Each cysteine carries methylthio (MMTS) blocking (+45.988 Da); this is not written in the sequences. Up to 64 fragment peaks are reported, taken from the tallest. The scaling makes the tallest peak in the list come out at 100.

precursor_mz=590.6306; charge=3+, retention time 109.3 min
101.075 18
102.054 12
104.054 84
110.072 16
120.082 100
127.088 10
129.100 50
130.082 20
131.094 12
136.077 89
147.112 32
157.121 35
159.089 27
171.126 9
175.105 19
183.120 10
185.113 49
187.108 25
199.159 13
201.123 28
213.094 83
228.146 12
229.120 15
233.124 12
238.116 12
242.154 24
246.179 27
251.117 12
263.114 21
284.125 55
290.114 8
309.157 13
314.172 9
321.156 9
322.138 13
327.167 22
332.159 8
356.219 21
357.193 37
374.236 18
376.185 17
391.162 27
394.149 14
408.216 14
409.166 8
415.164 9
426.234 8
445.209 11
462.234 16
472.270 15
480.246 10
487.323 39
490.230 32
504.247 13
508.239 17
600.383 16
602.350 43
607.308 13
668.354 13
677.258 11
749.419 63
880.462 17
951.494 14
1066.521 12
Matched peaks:
147.11: y1 +K
246.18: y2 +V
374.24: y3 +Q
487.32: y4 +I
602.35: y5 +D
749.42: y6 +F
880.46: y7 +M
951.49: y8 +A
1066.52: y9 +D
322.14: b3 +TGY
409.17: b4 +S
508.24: b5 +V
607.31: b6 +V
391.16: b4-H2O
490.23: b5-H2O
480.25: a5
187.11: int SV
284.13: int PDA
376.19: int FDI
415.16: int PDAM
504.25: int FDIQ
677.26: int PDAMFD
104.05: immonium M
120.08: immonium F
136.08: immonium Y
Best hit: TGYSVVPDAMFDIQVK
Est. probability: 99%
Not ruled out: none in contention
Chemical formula: C80H124N18O25S; Intensity explained: 51%; Bonds covered: 13 of 15; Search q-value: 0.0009; Residues whose order the peaks leave open: T1-Y3

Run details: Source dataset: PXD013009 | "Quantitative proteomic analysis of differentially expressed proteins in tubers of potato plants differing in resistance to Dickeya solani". The analysed material came from Solanum tuberosum. Sample details: material: tuber tissue. The protease used was trypsin. Mass spectrometer: Q Exactive.